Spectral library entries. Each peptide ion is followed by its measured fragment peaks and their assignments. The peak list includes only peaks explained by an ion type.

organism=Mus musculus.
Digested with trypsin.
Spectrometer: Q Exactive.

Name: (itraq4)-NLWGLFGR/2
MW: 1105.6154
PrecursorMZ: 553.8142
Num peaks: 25
120.081 57 imm(F)
145.109 61 intact tag
158.092 22 y(1)-NH3
159.092 27 imm(W)
175.119 83 y(1)
215.114 16 y(2)-NH3
231.157 16 a(1)
232.140 8 y(2)
244.107 7 int WG
259.152 87 b(1)
344.241 17 a(2)
357.193 16 int LWG
362.182 26 y(3)-NH3
372.236 35 b(2)
379.209 15 y(3)
492.293 10 y(4)
504.261 9 int WGLF
530.319 13 a(3)
549.314 86 y(5)
615.337 44 b(4)
700.426 8 a(5)
718.365 12 y(6)-NH3
728.425 15 b(5)
735.394 100 y(6)
848.478 82 y(7)
Estimated probability: 99%

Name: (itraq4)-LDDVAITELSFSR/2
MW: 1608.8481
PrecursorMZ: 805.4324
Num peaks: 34
102.055 3 imm(E)
120.081 11 imm(F)
145.108 23 intact tag
158.092 6 y(1)-NH3
175.119 28 y(1)
213.087 4 int TE-H2O
215.139 3 int IT
230.198 7 a(1)
231.097 5 int TE
245.124 9 y(2)-NH3
258.192 12 b(1)
262.151 5 y(2)
330.129 4 int DDV
373.220 20 b(2)
392.193 7 y(3)-NH3
401.166 6 int DDVA
409.218 5 y(3)
415.217 5 int AITE
479.222 3 y(4)-NH3
488.247 100 b(3)
496.252 7 y(4)
559.321 6 a(4)
587.317 26 b(4)
609.336 16 y(5)
658.353 29 b(5)
738.378 6 y(6)
771.436 8 b(6)
839.426 20 y(7)
952.511 20 y(8)
1005.533 4 y(9)-H2O
1023.546 32 y(9)
1122.616 28 y(10)
1237.641 17 y(11)
1352.663 16 y(12)
Estimated probability: 99%

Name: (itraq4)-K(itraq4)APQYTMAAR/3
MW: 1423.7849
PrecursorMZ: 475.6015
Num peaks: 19
101.071 11 imm(Q)
136.076 34 imm(Y)
145.108 60 intact tag
158.092 27 y(1)-NH3
175.119 100 y(1)
209.156 25 b(1)++
229.129 9 y(2)-NH3
244.675 10 b(2)++
246.156 8 y(2)
300.166 9 y(3)-NH3
317.193 9 y(3)
357.231 26 b(4)++
417.306 8 b(1)
448.234 26 y(4)
549.281 26 y(5)
712.346 22 y(6)
823.378 11 y(7)-NH3
840.406 8 y(7)
937.456 7 y(8)
Estimated probability: 99%

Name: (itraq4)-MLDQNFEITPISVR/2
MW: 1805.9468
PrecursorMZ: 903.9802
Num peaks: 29
120.081 4 imm(F)
145.108 25 intact tag
158.092 4 y(1)-NH3
175.119 21 y(1)
248.155 8 a(1)
274.187 3 y(2)
276.149 14 b(1)
280.166 4 int PIS-H2O
298.175 4 int PIS
344.193 5 y(3)-NH3
389.235 4 b(2)
504.261 31 b(3)
554.329 6 y(5)-NH3
571.358 11 y(5)
588.330 100 y(10)++
632.320 7 b(4)
672.405 6 y(6)
746.363 8 b(5)
785.488 11 y(7)
893.437 4 b(6)
914.531 7 y(8)
1022.471 5 b(7)
1061.600 7 y(9)
1175.641 8 y(10)
1285.694 4 y(11)-H2O
1286.675 8 y(11)-NH3
1303.699 9 y(11)
1418.718 4 y(12)
1531.803 5 y(13)
Estimated probability: 99%

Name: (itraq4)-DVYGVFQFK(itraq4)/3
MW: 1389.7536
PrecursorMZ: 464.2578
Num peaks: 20
101.071 4 imm(Q)
120.081 100 imm(F)
136.076 6 imm(Y)
145.108 11 intact tag
260.136 31 b(1)
276.134 6 int FQ
291.215 63 y(1)
331.210 12 a(2)
359.205 23 b(2)
398.234 3 y(5)-NH3++
438.283 54 y(2)
494.274 11 a(3)
522.268 16 b(3)
548.332 7 y(3)-H2O
549.315 37 y(3)-NH3
566.342 6 y(3)
579.290 66 b(4)
650.364 10 a(5)
678.360 18 b(5)
713.412 5 y(4)
Estimated probability: 99%